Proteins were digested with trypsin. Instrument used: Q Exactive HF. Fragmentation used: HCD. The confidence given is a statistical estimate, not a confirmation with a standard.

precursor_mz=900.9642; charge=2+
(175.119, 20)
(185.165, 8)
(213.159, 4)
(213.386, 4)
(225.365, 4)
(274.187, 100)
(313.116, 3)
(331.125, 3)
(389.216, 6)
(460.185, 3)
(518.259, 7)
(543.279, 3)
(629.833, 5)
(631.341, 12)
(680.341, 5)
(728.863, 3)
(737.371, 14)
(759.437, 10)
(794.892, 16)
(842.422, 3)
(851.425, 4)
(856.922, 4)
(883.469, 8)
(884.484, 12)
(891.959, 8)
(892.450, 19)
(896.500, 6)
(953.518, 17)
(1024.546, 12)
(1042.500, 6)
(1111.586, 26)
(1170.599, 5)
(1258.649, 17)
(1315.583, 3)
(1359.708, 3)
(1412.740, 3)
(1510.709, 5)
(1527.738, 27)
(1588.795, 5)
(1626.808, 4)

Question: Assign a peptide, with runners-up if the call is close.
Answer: VLDNTFSAGHKIEDVR
Estimated confidence: 0.99

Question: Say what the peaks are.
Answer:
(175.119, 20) y(1)
(185.165, 8) a(2)
(213.159, 4) b(2)
(213.386, 4) ?
(225.365, 4) ?
(274.187, 100) y(2)
(313.116, 3) int DNT-H2O
(331.125, 3) int DNT
(389.216, 6) y(3)
(460.185, 3) ?
(518.259, 7) y(4)
(543.279, 3) b(5)
(629.833, 5) y(11)++
(631.341, 12) y(5)
(680.341, 5) y(12)++
(728.863, 3) y(13)-NH3++
(737.371, 14) y(13)++
(759.437, 10) y(6)
(794.892, 16) y(14)++
(842.422, 3) y(15)-H2O++
(851.425, 4) y(15)++
(856.922, 4) ?
(883.469, 8) ?
(884.484, 12) ?
(891.959, 8) precursor-H2O++
(892.450, 19) precursor-NH3++
(896.500, 6) y(7)
(953.518, 17) y(8)
(1024.546, 12) y(9)
(1042.500, 6) b(10)
(1111.586, 26) y(10)
(1170.599, 5) b(11)
(1258.649, 17) y(11)
(1315.583, 3) ?
(1359.708, 3) y(12)
(1412.740, 3) b(13)
(1510.709, 5) b(14)-NH3
(1527.738, 27) b(14)
(1588.795, 5) y(14)
(1626.808, 4) b(15)